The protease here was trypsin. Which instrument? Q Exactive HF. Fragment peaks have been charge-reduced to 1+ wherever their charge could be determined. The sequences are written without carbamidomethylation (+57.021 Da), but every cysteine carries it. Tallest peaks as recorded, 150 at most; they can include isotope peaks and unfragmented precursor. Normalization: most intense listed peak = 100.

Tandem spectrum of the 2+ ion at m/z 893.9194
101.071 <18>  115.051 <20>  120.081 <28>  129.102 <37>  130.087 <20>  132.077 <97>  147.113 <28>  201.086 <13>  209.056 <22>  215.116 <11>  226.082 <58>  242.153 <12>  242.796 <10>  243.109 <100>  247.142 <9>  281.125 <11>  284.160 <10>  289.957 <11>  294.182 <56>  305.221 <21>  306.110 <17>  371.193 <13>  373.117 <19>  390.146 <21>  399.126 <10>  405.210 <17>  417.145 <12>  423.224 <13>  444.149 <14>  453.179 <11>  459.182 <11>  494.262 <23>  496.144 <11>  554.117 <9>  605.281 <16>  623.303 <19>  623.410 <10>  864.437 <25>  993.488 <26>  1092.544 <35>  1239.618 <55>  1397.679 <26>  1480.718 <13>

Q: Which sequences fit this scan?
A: NQM(+15.99)SAFVELQEAEFK (0.99)

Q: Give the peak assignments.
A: 243.109: b2; 226.082: b2-NH3; 294.182: y2; 1239.618: y10; 129.102: y1-H2O; 1092.544: y9; 147.113: y1; 120.081: imm F; 993.488: y8; 1397.679: y12; 864.437: y7; 494.262: y4; 390.146: b3; 130.087: y1-NH3; 623.303: y5; 373.117: b3-NH3; 101.071: imm Q; 405.210: y3-H2O; 306.110: internal M(+15.99)SA; 605.281: y5-H2O; 423.224: y3; 371.193: internal ELQ; 201.086: internal EA; 215.116: a2; 453.179: internal M(+15.99)SAF; 247.142: internal FV

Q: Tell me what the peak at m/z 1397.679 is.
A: Assignment for m/z 1397.679: y12, i.e. the last 12 residues (SAFVELQEAEFK), charge 1+.

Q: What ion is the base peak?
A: What appears at m/z 243.109 is b2, namely the first 2 residues (NQ), charge 1+.

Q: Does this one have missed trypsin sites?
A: Zero missed sites.